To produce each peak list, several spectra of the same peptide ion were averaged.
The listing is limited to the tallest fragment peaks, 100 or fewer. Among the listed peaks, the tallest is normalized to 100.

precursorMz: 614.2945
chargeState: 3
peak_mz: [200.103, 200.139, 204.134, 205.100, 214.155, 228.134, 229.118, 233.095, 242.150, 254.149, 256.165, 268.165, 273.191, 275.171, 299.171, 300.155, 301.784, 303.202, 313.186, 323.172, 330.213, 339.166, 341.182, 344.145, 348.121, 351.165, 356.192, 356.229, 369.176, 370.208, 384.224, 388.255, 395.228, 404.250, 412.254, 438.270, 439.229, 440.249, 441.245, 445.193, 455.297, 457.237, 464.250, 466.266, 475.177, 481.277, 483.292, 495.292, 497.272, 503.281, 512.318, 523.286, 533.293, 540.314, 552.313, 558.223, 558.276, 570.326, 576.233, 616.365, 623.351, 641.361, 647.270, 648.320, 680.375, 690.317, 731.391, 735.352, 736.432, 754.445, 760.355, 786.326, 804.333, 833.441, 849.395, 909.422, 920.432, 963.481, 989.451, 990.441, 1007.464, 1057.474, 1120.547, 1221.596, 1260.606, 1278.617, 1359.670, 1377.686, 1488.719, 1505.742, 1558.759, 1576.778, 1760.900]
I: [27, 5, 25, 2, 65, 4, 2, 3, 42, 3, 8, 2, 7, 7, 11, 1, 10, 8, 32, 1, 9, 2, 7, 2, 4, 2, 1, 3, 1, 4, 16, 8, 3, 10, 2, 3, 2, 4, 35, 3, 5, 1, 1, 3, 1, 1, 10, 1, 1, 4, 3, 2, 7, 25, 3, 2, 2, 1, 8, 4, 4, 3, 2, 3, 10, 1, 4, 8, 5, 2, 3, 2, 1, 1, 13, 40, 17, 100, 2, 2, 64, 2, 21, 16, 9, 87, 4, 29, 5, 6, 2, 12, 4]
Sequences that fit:
* AIAQVGT(ph)ISANSDETVGK (60%)
* AIAQVGTIS(ph)ANSDETVGK (35%)
Source protein: Chaperonin GroEL (groEL, P0A6F5)
Position in protein: 143-160
Peak identities (best match): 204.134 (y2), 256.165 (b3), 299.171 (internal-AQV), 303.202 (y3), 313.186 (internal-IAQ), 356.192 (internal-AQVG), 356.229 (a4), 384.224 (b4), 404.250 (y4), 412.254 (internal-IAQV), 445.193 (internal-DETV), 455.297 (a5), 466.266 (b5-17), 483.292 (b5), 512.318 (a6), 523.286 (b6-17), 533.293 (y5), 540.314 (b6), 623.351 (b7-98), 648.320 (y6), 735.352 (y7), 736.432 (b8-98), 849.395 (y8), 920.432 (y9), 989.451 (y10-18), 990.441 (y10-17), 1007.464 (y10), 1120.547 (y11), 1260.606 (y13-98), 1359.670 (y14-98), 1558.759 (y16-98)

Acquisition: The sample material stems from Escherichia coli. The peptide ions were fragmented by HCD.